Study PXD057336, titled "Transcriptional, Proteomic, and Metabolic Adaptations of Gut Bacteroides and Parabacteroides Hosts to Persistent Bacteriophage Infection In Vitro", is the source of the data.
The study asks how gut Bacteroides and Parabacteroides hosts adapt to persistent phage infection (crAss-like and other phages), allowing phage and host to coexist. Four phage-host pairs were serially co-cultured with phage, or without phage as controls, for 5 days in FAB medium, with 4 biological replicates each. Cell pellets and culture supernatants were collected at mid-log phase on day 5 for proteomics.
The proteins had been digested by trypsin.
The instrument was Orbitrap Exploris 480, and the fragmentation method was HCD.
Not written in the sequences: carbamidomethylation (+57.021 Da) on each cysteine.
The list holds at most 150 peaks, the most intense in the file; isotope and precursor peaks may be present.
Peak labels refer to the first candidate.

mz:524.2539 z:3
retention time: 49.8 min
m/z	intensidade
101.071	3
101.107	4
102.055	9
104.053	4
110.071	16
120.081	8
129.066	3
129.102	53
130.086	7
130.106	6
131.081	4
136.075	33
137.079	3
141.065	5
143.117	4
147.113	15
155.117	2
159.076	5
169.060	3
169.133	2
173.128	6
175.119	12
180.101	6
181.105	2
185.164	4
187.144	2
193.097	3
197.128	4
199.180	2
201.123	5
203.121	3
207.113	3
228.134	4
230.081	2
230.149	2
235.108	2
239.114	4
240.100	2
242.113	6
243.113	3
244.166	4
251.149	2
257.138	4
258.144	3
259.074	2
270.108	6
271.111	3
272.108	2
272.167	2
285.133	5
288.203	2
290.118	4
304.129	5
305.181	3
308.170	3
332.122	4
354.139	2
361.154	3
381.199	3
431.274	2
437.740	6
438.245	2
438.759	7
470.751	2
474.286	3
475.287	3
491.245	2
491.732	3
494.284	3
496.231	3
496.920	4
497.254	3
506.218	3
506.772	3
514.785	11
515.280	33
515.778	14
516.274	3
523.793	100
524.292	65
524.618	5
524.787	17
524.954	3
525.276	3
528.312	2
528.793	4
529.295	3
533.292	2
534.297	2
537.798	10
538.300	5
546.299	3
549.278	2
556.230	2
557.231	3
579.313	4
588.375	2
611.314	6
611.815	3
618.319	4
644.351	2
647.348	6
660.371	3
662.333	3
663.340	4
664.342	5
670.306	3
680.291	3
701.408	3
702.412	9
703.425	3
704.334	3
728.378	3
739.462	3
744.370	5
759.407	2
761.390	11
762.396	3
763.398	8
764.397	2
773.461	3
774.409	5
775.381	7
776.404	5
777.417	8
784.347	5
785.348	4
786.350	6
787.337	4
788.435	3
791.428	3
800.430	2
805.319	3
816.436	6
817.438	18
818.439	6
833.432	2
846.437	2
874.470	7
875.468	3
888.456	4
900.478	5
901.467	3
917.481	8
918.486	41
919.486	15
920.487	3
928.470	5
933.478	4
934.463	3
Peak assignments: 175.119 y1 +R, 431.274 y3 +QK, 546.299 y4 +D, 647.348 y5 +T, 761.390 y6 +N, 381.199 y6(2+), 874.470 y7 +L, 437.740 y7(2+), 494.284 y8(2+) +L, 537.798 y9(2+) +S, 611.314 y10(2+) +M[+15.9949], 744.370 y6-NH3, 528.793 y9-H2O(2+), 579.313 y10-CH4SO(2+), 169.060 b2-H2O, 332.122 b3-H2O, 102.055 a1, 159.076 a2, 101.071 immonium Q, 101.107 immonium K, 104.053 immonium M, 136.075 immonium Y, 137.079 immonium Y 13C, 438.245 y7(2+) 13C, 529.295 y9-H2O(2+) 13C, 538.300 y9(2+) 13C, 611.815 y10(2+) 13C, 762.396 y6 13C, 875.468 y7 13C
ID: EGYM[+15.9949]SLLNTDQKR
Posterior probability: 99%
PTMs: oxidation on M4 | Elemental formula: C65H107N19O24S | Share of listed intensity explained: 18% | Bond coverage: 9 of 12 | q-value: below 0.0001
Likely co-fragmented peptide: KTDNLWLR [z=2] - 230.149 b2, 288.203 y2, 474.286 y3, 701.408 y5, 816.436 y6, 917.481 y7